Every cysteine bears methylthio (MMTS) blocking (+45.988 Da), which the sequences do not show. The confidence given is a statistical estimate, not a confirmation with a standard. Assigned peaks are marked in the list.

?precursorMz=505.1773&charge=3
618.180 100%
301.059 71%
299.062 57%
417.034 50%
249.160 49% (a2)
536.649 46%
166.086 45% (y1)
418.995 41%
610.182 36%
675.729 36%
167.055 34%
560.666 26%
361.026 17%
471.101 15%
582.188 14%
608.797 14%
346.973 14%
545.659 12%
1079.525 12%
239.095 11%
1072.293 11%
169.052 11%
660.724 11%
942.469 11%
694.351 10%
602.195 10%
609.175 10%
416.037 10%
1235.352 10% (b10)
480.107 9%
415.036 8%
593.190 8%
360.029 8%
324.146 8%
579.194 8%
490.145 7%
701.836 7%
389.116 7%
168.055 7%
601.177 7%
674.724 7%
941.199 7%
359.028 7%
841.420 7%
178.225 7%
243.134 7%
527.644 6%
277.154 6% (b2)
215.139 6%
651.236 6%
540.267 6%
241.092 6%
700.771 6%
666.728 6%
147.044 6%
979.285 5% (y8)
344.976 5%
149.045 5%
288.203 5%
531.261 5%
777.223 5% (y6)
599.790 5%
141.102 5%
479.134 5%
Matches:
1. YLEESDDDDDLF and a calcium ion in place of two protons (+37.947 Da), position not fixed by the fragments (prob. 0.40)

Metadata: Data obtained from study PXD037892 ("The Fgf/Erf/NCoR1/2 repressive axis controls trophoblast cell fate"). The material is from Mus musculus. Conditions of this sample: strain: TSGFP trophoblast stem cell line; material: trophoblast stem cells; genotype: Tbl1x-3xFlag overexpression; treatment: PD0325901; dose: 3 µM; extract: anti-FLAG co-immunoprecipitation of nuclear extract, on-bead digest; method: Orbitrap Fusion Lumos. The enzyme used for digestion was trypsin. Peptides were fragmented with HCD.